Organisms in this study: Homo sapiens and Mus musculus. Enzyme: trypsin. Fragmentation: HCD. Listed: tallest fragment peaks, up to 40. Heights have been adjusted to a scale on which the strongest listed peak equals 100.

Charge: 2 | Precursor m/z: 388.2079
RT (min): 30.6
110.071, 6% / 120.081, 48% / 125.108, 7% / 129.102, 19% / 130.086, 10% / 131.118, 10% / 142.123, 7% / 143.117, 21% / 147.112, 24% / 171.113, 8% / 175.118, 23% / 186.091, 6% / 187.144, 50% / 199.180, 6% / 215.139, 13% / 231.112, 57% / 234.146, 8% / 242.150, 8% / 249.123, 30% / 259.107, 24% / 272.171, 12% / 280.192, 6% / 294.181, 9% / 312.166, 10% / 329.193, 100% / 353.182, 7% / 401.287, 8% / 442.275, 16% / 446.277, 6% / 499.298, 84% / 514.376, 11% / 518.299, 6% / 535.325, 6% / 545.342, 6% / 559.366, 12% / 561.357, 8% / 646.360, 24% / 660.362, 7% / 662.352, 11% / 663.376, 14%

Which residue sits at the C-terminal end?
Arginine, symbol R.

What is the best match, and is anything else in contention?
EFGLGPR (99%)

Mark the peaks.
y1 (175.118); y2 (272.171); y3 (329.193); y4 (442.275); y5 (499.298); y6 (646.360); y3-NH3 (312.166); b2-H2O (259.107); a2 (249.123); int GL-CO (143.117); int GL (171.113); imm. F (120.081)

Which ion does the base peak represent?
m/z 329.193 is assigned as y3, that is, the last 3 residues (GPR), charge 1+.

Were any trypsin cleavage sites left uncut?
No, none.